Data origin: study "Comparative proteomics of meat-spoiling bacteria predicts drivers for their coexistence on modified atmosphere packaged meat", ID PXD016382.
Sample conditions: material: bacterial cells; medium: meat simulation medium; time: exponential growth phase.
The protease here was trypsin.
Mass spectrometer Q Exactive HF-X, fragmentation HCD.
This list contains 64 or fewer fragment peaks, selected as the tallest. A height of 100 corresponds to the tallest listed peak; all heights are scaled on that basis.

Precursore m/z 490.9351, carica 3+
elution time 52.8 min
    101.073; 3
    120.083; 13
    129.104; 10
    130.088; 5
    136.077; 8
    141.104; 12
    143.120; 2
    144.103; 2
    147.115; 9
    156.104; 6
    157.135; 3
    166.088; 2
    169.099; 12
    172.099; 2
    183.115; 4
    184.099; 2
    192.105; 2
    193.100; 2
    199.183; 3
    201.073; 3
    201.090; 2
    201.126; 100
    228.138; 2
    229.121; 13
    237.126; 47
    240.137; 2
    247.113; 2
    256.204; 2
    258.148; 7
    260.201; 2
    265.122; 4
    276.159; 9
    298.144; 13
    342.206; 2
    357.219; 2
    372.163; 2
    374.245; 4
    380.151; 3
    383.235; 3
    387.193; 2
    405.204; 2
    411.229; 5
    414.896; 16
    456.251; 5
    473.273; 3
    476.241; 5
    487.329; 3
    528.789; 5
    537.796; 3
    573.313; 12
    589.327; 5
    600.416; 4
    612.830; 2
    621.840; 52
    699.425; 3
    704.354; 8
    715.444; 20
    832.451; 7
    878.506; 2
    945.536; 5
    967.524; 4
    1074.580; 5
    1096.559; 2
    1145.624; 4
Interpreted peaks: {"147.115": "y1 +K", "276.159": "y2 +E", "405.204": "y3 +E", "476.241": "y4 +A", "589.327": "y5 +L", "704.354": "y6 +D", "832.451": "y7 +K", "945.536": "y8 +L", "473.273": "y8^2", "1074.580": "y9 +E", "537.796": "y9^2", "1145.624": "y10 +A", "573.313": "y10^2", "621.840": "y11^2 +P", "414.896": "y11^3", "229.121": "b2 +DI", "129.104": "y1-H2O", "130.088": "y1-NH3", "258.148": "y2-H2O", "387.193": "y3-H2O", "528.789": "y9-H2O^2", "612.830": "y11-H2O^2", "201.126": "a2", "141.104": "internal PA-CO", "169.099": "internal PA", "201.090": "internal AE", "298.144": "internal PAE", "357.219": "internal LKD", "411.229": "internal IPAE"}
Proposed sequence: DIPAELKDLAEEK
Est. probability: 0.99
Modified residues: none | Chemical formula: C64H107N15O24 | Calculated mass: 1469.7613 Da | Precursor mass error: +15.0 ppm | Explained intensity: 65% | Bond coverage: 11 of 12 | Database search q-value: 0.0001 | Order not shown by the fragments: D1-I2